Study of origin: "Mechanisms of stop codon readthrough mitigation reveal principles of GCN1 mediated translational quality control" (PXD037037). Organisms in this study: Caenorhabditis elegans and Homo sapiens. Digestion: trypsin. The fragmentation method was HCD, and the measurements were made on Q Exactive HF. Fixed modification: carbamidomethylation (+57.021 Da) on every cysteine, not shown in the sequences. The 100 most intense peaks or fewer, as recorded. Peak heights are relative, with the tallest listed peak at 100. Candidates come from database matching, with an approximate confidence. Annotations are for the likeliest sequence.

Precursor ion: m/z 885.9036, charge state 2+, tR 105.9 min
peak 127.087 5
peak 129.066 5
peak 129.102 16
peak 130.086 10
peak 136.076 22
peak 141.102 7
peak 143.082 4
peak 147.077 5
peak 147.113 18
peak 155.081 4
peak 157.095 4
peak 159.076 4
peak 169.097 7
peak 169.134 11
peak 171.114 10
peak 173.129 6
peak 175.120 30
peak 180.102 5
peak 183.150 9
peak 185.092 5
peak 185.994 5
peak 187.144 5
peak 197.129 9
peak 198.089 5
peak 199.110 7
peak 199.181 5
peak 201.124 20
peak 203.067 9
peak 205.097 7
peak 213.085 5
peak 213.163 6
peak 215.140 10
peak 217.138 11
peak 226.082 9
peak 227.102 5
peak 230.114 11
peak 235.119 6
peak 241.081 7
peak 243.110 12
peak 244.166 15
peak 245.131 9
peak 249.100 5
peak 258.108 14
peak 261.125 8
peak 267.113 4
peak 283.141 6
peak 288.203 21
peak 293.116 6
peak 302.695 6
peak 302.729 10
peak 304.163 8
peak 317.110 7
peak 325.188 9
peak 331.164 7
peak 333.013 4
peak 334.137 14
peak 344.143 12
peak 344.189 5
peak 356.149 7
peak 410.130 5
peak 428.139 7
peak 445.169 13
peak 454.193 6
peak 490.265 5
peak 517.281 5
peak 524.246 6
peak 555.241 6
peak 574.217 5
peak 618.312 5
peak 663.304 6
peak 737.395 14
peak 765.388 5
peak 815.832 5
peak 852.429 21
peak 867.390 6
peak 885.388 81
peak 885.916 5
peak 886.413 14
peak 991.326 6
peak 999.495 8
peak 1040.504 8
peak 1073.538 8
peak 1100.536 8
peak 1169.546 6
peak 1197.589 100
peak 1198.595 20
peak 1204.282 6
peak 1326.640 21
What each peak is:
m/z 175.120: y1 +R
m/z 304.163: y2 +E
m/z 517.281: y4 +NV
m/z 618.312: y5 +T
m/z 765.388: y6 +F
m/z 852.429: y7 +S
m/z 999.495: y8 +F
m/z 1100.536: y9 +T
m/z 1197.589: y10 +P
m/z 1326.640: y11 +E
m/z 203.067: b2 +SD
m/z 317.110: b3 +N
m/z 445.169: b4 +Q
m/z 574.217: b5 +E
m/z 428.139: b4-NH3
m/z 1198.595: y10 iso1
Call: SDNQEPTFSFTNVER
Conf.: 0.99
Explained intensity: 29%; Cleavages seen: 12 of 14; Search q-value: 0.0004; Observed mass: 1769.793 Da